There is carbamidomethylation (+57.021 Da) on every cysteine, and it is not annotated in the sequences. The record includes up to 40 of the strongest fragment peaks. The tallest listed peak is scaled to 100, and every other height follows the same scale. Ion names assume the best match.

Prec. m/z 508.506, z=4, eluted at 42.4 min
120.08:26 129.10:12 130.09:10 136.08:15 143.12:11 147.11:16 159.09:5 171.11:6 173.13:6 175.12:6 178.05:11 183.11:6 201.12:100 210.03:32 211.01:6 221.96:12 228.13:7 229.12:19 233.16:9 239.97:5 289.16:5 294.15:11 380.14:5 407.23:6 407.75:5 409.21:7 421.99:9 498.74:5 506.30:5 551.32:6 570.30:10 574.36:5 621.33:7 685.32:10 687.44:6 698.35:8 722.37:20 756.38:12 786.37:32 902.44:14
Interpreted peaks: 147.11: y1+, 902.44: y16++, 171.11: b2+, 228.13: b3+, 129.10: y1-H2O+, 130.09: y1-NH3+, 143.12: a2+, 120.08: F immonium
Peptide matches:
1. AVGPHQFLGDQEAIQAAIK + a calcium ion in place of two protons (+37.947 Da) (site open): weak, 40%
2. other: weak, 60%
Observed mass: 2029.995 Da

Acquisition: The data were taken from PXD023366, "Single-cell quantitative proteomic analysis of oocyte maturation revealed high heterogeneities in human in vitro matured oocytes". Taxonomy: Homo sapiens. Sample details: material: oocyte (single cell); time: metaphase II; treatment: in vitro maturation. Proteolysis: trypsin. Setup: Q Exactive HF, HCD.